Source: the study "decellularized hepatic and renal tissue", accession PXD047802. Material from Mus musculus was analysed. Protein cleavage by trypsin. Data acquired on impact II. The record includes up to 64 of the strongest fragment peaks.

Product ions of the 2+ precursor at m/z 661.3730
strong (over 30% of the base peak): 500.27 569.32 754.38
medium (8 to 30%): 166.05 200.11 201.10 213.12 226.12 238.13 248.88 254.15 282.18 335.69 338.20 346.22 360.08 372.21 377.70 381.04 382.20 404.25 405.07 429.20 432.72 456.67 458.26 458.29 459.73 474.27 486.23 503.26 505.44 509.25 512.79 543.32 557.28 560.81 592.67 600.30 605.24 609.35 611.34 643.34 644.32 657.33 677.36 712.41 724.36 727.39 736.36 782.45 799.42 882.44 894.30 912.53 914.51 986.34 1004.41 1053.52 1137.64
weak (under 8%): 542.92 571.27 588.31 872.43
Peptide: ALPQISTPPEIR
Estimated confidence: 90%
PTMs: none
Calculated mass: 1320.7402 Da
Intensity explained: 18%
Protein: Basement membrane-specific heparan sulfate proteoglycan core protein (Hspg2, Q05793)
Location: 2895-2906
Species: Mus musculus
Specificity: one end was not made by the enzyme
Order not fixed by the main ion series: A1-L2, P8-R12
Matched peaks: 611.34 = y5+ | 712.41 = y6+ | 799.42 = y7+ | 912.53 = y8+ | 1137.64 = y10+ | 569.32 = y10++ | 282.18 = b3+ | 560.81 = y10-NH3++